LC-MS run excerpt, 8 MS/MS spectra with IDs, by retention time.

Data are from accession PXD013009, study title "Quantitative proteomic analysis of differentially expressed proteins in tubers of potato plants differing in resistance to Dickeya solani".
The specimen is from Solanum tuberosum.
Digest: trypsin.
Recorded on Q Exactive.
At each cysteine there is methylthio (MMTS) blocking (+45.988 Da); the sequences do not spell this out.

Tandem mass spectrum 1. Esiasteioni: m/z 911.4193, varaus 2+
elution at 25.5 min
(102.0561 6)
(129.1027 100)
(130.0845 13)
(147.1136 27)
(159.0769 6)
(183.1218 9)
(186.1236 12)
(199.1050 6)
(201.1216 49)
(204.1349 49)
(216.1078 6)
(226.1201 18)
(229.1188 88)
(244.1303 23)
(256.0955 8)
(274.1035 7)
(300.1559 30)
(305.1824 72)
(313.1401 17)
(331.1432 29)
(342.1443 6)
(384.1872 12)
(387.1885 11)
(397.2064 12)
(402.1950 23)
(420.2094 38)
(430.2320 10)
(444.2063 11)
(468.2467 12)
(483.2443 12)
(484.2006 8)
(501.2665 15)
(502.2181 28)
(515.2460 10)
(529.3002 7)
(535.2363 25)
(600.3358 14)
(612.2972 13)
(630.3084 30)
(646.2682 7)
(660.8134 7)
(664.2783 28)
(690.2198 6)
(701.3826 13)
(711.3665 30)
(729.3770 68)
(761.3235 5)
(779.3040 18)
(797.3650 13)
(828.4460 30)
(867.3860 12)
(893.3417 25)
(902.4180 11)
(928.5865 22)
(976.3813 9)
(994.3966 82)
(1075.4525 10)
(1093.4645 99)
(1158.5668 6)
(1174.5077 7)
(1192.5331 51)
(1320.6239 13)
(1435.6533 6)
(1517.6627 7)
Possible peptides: {"VEASDKVVTNDEDDTGK": "near certain, 99%"}
Neutral mass: 1820.824 Da
Ion assignments: {"102.0561": "imm. E", "129.1027": "y1-H2O", "130.0845": "y1-NH3", "147.1136": "y1", "159.0769": "int AS", "186.1236": "y2-H2O", "201.1216": "a2", "204.1349": "y2", "229.1188": "b2", "244.1303": "int DK", "274.1035": "int ASD", "300.1559": "b3", "305.1824": "y3", "387.1885": "b4", "402.1950": "y4-H2O", "420.2094": "y4", "430.2320": "int SDKV", "484.2006": "b5-H2O", "502.2181": "b5", "535.2363": "y5", "612.2972": "b6-H2O", "630.3084": "b6", "646.2682": "y6-H2O", "660.8134": "y12 2+", "664.2783": "y6", "701.3826": "a7", "711.3665": "b7-H2O", "729.3770": "b7", "779.3040": "y7", "797.3650": "y15 2+", "828.4460": "b8", "893.3417": "y8", "902.4180": "parent-H2O 2+", "976.3813": "y9-H2O", "994.3966": "y9", "1075.4525": "y10-H2O", "1093.4645": "y10", "1158.5668": "b11", "1192.5331": "y11", "1320.6239": "y12", "1435.6533": "y13", "1517.6627": "b14"}

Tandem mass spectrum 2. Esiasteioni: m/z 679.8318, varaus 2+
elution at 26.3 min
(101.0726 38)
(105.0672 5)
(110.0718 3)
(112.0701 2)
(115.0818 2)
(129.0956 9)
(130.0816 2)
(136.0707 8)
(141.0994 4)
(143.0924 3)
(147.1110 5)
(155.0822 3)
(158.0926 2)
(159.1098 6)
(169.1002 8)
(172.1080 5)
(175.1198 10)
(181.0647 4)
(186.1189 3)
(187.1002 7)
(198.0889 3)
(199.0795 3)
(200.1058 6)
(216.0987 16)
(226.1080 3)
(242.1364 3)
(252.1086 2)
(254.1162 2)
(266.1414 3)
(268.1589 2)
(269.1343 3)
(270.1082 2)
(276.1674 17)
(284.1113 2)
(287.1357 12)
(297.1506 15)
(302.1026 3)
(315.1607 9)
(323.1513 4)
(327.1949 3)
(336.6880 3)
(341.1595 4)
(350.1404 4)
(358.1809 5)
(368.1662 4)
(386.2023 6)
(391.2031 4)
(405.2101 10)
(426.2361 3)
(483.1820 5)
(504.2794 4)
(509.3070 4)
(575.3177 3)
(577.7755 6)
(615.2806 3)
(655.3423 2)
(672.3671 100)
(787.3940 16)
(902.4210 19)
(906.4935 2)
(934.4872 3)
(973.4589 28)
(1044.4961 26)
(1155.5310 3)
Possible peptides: {"VSQAADDPAVETR": "near certain, 99%"}
Neutral mass: 1357.649 Da
Ion assignments: {"158.0926": "y1-NH3", "159.1098": "a2", "169.1002": "b2-H2O", "175.1198": "y1", "198.0889": "int SQ-H2O", "216.0987": "int SQ", "276.1674": "y2", "287.1357": "int SQA", "336.6880": "y6 2+", "386.2023": "b4", "405.2101": "y3", "504.2794": "y4", "575.3177": "y5", "577.7755": "y11-H2O 2+", "655.3423": "y6-NH3", "672.3671": "y6", "787.3940": "y7", "902.4210": "y8", "973.4589": "y9", "1044.4961": "y10", "1155.5310": "y11-NH3"}

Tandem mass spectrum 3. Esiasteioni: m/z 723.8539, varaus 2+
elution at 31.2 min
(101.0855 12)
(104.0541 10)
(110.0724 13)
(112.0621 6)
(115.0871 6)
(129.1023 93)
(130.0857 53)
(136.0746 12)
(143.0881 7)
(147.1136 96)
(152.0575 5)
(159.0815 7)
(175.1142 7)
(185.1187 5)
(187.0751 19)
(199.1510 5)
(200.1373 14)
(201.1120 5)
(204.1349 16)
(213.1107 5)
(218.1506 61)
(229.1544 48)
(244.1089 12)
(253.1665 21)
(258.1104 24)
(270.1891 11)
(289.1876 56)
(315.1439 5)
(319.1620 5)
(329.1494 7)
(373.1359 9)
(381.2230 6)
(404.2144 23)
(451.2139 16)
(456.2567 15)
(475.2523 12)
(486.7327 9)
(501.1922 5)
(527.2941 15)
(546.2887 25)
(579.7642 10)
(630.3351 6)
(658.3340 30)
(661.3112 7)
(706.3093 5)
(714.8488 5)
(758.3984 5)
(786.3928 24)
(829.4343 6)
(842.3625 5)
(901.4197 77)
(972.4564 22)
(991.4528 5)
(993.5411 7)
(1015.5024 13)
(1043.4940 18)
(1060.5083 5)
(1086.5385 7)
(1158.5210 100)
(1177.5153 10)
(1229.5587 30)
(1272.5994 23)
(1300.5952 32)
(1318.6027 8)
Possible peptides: {"LRGEAMQDAADAAK": "near certain, 99%"}
Neutral mass: 1445.693 Da
Ion assignments: {"104.0541": "imm. M", "129.1023": "y1-H2O", "130.0857": "y1-NH3", "147.1136": "y1", "200.1373": "y2-H2O", "218.1506": "y2", "253.1665": "b2-NH3", "258.1104": "int GEA", "270.1891": "b2", "289.1876": "y3", "373.1359": "int DAAD", "404.2144": "y4", "451.2139": "b8 2+", "456.2567": "b4", "475.2523": "y5", "486.7327": "b9 2+", "527.2941": "b5", "546.2887": "y6", "579.7642": "b11 2+", "630.3351": "a6", "658.3340": "b6", "661.3112": "y7", "714.8488": "parent-H2O 2+", "758.3984": "a7", "786.3928": "b7", "901.4197": "b8", "972.4564": "b9", "991.4528": "y10", "1015.5024": "a10", "1043.4940": "b10", "1158.5210": "b11", "1177.5153": "y12", "1229.5587": "b12", "1272.5994": "a13", "1300.5952": "b13"}

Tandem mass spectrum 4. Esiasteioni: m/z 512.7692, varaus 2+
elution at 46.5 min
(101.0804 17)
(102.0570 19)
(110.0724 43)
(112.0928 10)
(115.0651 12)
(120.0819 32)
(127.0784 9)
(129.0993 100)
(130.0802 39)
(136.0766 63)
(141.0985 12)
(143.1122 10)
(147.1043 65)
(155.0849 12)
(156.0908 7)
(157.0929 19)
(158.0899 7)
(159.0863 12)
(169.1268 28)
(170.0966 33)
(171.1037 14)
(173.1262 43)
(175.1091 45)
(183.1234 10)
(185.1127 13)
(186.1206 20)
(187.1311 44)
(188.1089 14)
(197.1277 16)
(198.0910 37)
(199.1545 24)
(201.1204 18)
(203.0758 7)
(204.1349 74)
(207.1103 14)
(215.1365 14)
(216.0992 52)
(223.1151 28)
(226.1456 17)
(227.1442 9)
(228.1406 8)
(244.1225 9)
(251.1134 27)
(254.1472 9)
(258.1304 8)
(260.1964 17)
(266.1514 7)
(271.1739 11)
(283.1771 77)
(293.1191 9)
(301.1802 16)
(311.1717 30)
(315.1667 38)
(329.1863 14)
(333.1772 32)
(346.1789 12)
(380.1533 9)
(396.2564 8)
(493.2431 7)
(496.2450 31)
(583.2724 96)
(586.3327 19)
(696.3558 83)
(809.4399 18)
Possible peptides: {"GGTLISYEGK": "near certain, 99%"}
Neutral mass: 1023.524 Da
Ion assignments: {"136.0766": "imm. Y", "198.0910": "b3-H2O", "204.1349": "y2", "216.0992": "b3", "311.1717": "b4-H2O", "315.1667": "y3-H2O", "329.1863": "b4", "333.1772": "y3", "496.2450": "y4", "583.2724": "y5", "696.3558": "y6", "809.4399": "y7"}

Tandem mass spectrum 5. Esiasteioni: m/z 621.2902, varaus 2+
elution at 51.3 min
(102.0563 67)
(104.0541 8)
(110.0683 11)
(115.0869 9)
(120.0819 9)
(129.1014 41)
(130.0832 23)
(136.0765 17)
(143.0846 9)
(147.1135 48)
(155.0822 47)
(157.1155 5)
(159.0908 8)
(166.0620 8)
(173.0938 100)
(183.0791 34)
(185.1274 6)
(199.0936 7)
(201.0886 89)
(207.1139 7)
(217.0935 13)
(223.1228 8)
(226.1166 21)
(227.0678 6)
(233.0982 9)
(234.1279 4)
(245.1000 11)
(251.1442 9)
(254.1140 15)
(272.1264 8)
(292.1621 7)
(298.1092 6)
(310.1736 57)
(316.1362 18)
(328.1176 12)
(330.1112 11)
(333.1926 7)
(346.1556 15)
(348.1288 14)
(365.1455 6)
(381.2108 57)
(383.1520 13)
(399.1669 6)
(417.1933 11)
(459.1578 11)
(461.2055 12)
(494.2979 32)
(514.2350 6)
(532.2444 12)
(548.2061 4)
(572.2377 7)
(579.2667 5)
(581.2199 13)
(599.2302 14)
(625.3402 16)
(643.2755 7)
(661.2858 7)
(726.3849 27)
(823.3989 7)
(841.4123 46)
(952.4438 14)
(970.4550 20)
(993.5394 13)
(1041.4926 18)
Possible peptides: {"EAAEDTMLAYK": "near certain, 99%"}
Neutral mass: 1240.566 Da
Ion assignments: {"102.0563": "a1", "104.0541": "imm. M", "129.1014": "y1-H2O", "136.0765": "imm. Y", "147.1135": "y1", "173.0938": "a2", "183.0791": "b2-H2O", "185.1274": "int LA", "201.0886": "b2", "254.1140": "b3-H2O", "272.1264": "b3", "310.1736": "y2", "381.2108": "y3", "383.1520": "b4-H2O", "461.2055": "int DTML", "494.2979": "y4", "599.2302": "b6-H2O", "625.3402": "y5", "726.3849": "y6", "823.3989": "y7-H2O", "841.4123": "y7", "952.4438": "y8-H2O", "970.4550": "y8", "1041.4926": "y9"}

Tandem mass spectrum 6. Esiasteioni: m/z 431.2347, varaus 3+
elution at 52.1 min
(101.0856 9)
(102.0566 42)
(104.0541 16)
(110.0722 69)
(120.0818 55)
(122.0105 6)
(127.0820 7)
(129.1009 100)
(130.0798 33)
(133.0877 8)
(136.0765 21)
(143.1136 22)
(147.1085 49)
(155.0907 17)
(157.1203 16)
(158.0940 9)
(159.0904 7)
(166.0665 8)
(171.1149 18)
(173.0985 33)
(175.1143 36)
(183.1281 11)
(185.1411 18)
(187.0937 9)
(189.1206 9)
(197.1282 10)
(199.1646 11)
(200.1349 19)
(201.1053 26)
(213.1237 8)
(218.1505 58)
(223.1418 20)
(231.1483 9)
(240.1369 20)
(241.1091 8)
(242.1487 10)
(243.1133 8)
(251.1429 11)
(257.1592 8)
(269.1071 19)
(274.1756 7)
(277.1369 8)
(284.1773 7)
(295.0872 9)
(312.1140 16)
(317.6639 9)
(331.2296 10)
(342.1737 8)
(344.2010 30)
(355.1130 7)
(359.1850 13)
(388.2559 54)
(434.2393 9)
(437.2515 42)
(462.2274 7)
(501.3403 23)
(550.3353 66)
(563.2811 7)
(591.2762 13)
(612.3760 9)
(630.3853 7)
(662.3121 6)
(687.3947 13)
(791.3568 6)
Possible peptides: {"AEKEGFEIGIAK": "very likely, 90%"}
Neutral mass: 1290.682 Da
Ion assignments: {"102.0566": "imm. E", "120.0818": "imm. F", "129.1009": "y1-H2O", "218.1505": "y2", "388.2559": "y4", "501.3403": "y5", "612.3760": "y6-H2O", "630.3853": "y6", "662.3121": "b6", "791.3568": "b7"}

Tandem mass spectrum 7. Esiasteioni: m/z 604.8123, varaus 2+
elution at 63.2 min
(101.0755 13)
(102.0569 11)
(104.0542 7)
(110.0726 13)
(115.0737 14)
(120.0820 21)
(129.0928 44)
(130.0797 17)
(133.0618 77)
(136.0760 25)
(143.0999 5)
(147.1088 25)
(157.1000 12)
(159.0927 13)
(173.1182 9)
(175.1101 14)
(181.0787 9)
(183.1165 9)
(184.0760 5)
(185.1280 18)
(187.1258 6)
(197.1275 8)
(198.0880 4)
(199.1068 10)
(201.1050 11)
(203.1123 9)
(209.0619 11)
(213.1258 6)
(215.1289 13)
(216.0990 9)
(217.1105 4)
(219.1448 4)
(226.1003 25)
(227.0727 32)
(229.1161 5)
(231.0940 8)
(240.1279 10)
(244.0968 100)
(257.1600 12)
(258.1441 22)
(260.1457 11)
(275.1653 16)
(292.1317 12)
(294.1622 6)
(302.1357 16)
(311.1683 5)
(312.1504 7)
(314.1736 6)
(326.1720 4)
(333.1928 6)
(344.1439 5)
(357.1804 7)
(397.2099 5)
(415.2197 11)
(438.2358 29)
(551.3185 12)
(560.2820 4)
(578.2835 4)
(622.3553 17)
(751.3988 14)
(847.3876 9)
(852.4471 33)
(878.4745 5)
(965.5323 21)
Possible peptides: {"DQLTEALYQK": "near certain, 99%"}
Neutral mass: 1207.610 Da
Ion assignments: {"136.0760": "imm. Y", "216.0990": "a2", "244.0968": "b2", "257.1600": "y2-H2O", "258.1441": "y2-NH3", "302.1357": "int TEA", "314.1736": "int EAL", "357.1804": "b3", "415.2197": "int LTEA", "438.2358": "y3", "551.3185": "y4", "622.3553": "y5", "751.3988": "y6", "852.4471": "y7", "965.5323": "y8"}

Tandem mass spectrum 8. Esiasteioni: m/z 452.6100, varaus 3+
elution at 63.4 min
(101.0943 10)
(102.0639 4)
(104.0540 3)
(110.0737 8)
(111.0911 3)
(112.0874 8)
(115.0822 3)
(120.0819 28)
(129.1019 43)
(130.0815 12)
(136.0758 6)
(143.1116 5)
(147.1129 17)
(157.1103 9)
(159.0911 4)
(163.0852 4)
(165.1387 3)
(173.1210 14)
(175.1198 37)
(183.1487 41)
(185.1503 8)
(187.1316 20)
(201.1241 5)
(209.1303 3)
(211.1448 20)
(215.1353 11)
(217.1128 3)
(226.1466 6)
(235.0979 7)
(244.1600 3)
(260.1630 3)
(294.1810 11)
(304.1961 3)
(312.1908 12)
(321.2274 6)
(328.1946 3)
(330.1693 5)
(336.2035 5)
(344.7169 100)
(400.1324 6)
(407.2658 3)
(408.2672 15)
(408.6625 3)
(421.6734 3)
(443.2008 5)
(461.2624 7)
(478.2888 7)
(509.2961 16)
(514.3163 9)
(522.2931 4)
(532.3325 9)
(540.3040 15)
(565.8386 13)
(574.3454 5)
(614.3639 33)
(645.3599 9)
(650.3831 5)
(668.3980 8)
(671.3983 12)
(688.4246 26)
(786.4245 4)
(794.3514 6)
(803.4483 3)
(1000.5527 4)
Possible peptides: {"KPLTIDPIFRR": "near certain, 99%"}
Neutral mass: 1354.808 Da
Ion assignments: {"112.0874": "imm. R-NH3", "120.0819": "imm. F", "157.1103": "y1-H2O", "175.1198": "y1", "183.1487": "int PL-CO", "209.1303": "b2-NH3", "211.1448": "int PL", "294.1810": "int PLT-H2O", "312.1908": "int PLT", "321.2274": "b3-H2O", "336.2035": "y5-NH3 2+", "344.7169": "y5 2+", "461.2624": "y3-NH3", "478.2888": "y3", "509.2961": "y8 2+", "514.3163": "int PIFR", "540.3040": "int PLTID", "565.8386": "y9 2+", "574.3454": "y4-NH3", "614.3639": "y10 2+", "650.3831": "b6-H2O", "668.3980": "b6", "671.3983": "y5-NH3", "688.4246": "y5", "786.4245": "y6-NH3", "803.4483": "y6", "1000.5527": "y8-NH3"}